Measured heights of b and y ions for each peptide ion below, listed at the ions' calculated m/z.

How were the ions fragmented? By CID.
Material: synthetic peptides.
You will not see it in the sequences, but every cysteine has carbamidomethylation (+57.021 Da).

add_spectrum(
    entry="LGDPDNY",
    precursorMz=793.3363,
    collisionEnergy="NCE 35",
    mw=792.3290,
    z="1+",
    m_z=[680.25,623.23,612.26,508.20,498.22,411.15,383.19,296.12,286.14],
    int=[4,24,71,100,24,1,3,5,4],
    ann=["y6","y5","b6","y4","b5","y3","b4","y2","b3"]
)

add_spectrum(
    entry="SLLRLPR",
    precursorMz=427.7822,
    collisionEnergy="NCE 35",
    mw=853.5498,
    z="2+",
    m_z=[680.45,654.44,583.39,541.36,470.31,385.26,384.27,340.73,327.72,314.21,272.17,271.18,201.12,175.12],
    int=[28,13,47,32,70,100,28,9,45,15,68,17,60,62],
    ann=["b6","y5","b5","y4","b4","y3","y6^2","b6^2","y5^2","b3","y2","y4^2","b2","y1"]
)

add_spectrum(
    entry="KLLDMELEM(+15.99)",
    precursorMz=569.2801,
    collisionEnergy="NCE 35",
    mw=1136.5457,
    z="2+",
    m_z=[972.51,896.37,843.46,783.29,730.38,668.26,601.34,537.22,486.76,470.30,408.18,355.27,295.10,242.19,166.05],
    int=[100,9,60,27,37,16,61,64,3,21,25,22,18,3,10],
    ann=["b8","y7","b7","y6","b6","y5","b5","y4","b8^2","b4","y3","b3","y2","b2","y1"]
)

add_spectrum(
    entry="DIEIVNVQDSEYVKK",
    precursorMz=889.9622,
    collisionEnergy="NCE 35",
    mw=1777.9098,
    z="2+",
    m_z=[1550.81,1504.72,1421.76,1405.65,1308.68,1242.58,1209.61,1113.54,1095.57,1026.51,996.50,911.48,868.44,832.45,816.91,783.42,775.91,753.41,711.39,684.36,666.38,654.84,605.31,570.31,548.29,537.34,471.24,374.28,358.16,275.21],
    int=[2,8,8,8,55,3,100,2,28,9,47,3,29,28,3,35,48,54,24,14,7,14,3,16,1,11,32,3,33,6],
    ann=["y13","b13","y12","b12","y11","b11","y10","b10","y9","b9","y8","b8","y7","y14^2","b14^2","b7","y13^2","y6","y12^2","b6","y5","y11^2","y10^2","b5","y9^2","y4","b4","y3","b3","y2"]
)

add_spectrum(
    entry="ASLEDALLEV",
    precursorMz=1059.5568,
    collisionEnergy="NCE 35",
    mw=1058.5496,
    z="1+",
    m_z=[942.48,901.49,813.44,788.40,700.35,659.36,587.27,516.23],
    int=[100,2,70,14,29,2,4,3],
    ann=["b9","y8","b8","y7","b7","y6","b6","b5"]
)